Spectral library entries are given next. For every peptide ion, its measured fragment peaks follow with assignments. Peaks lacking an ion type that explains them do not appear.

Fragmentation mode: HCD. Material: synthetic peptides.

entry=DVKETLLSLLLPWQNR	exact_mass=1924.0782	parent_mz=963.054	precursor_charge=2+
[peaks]
175.119:7 <y1>
343.195:5 <b3>
472.234:12 <b4>
573.291:8 <b5>
668.363:9 <b6-H2O>
683.327:5 <y5-NH3>
686.377:11 <b6>
700.352:100 <y5>
781.444:4 <b7-H2O>
799.459:12 <b7>
813.437:40 <y6>
856.001:16 <y14²⁺>
886.497:5 <b8>
905.533:8 <y15²⁺>
926.519:38 <y7>
954.042:13 <parent-H2O²⁺>
954.524:9 <parent-NH3²⁺>
981.562:7 <b9-H2O>
999.565:9 <b9>
1039.607:21 <y8>
1094.650:5 <b10-H2O>
1112.660:14 <b10>
1126.638:61 <y9>
1207.717:6 <b11-H2O>
1225.747:18 <b11>
1239.721:38 <y10>
1352.800:16 <y11>
1453.842:22 <y12>
1582.906:17 <y13>
P(correct): 0.90

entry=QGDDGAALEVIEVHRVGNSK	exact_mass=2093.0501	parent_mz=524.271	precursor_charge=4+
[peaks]
110.072:31 <imm H>
129.103:56 <y1-H2O>
130.087:15 <y1-NH3>
147.113:23 <y1>
157.134:20 <AL-CO internal>
185.129:15 <AL internal>
185.165:36 <VI-CO internal>
200.103:8 <GAA internal>
201.124:44 <EV-CO internal>
213.160:17 <VI internal>
215.139:37 <LE-CO internal>
229.119:28 <EV internal>
234.145:17 <y2>
243.134:60 <LE internal>
244.094:16 <DGA internal>
284.087:11 <b3-NH3>
288.082:12 <GDD internal>
301.114:9 <b3>
315.131:10 <DGAA internal>
324.193:9 <LEV-H2O internal>
342.202:27 <LEV internal>
398.129:18 <b4-H2O>
399.223:36 <y7²⁺>
405.210:19 <y4>
416.141:17 <b4>
448.757:44 <y8²⁺>
455.152:15 <b5-H2O>
456.137:52 <b5-NH3>
471.245:10 <EVIE internal>
473.163:8 <b5>
504.276:51 <y5>
513.279:64 <y9²⁺>
526.189:30 <b6-H2O>
527.175:42 <b6-NH3>
544.202:22 <b6>
561.309:10 <y10-NH3²⁺>
569.820:100 <y10²⁺>
597.226:46 <b7-H2O>
615.235:36 <b7>
619.356:68 <y11²⁺>
660.378:37 <y6>
674.869:39 <y12-H2O²⁺>
683.876:47 <y12²⁺>
710.309:8 <b8-H2O>
740.418:12 <y13²⁺>
780.414:11 <y7-NH3>
797.439:74 <y7>
879.472:9 <y8-NH3>
896.507:42 <y8>
1025.551:52 <y9>
1138.636:19 <y10>
P(correct): 0.99

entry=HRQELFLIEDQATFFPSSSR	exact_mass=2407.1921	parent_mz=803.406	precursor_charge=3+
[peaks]
110.072:11 <imm H>
120.081:22 <imm F>
175.119:5 <y1>
244.093:11 <DQ internal>
249.123:6 <TF internal>
267.138:8 <y5²⁺>
332.681:14 <b5²⁺>
358.160:6 <IED internal>
373.136:6 <EDQ internal>
406.214:56 <b6²⁺>
436.214:7 <y4>
462.757:75 <b7²⁺>
516.241:13 <y5-NH3>
519.298:31 <b8²⁺>
533.268:100 <y5>
551.268:11 <b4>
583.821:23 <b9²⁺>
641.334:35 <b10²⁺>
664.356:18 <b5>
680.337:66 <y6>
705.365:30 <b11²⁺>
740.883:19 <b12²⁺>
782.397:24 <b13-H2O²⁺>
791.406:12 <b13²⁺>
794.396:6 <b6-NH3>
811.421:41 <b6>
827.406:56 <y7>
855.936:7 <b14-H2O²⁺>
896.510:11 <a7>
924.506:56 <b7>
928.454:76 <y8>
999.490:48 <y9>
1009.597:10 <a8>
1037.592:26 <b8>
1110.526:11 <y10-NH3>
1127.548:16 <y10>
1166.640:14 <b9>
1242.579:18 <y11>
1281.668:16 <b10>
1353.607:6 <y12-H2O>
1354.604:8 <y12-NH3>
1371.631:19 <y12>
P(correct): 0.99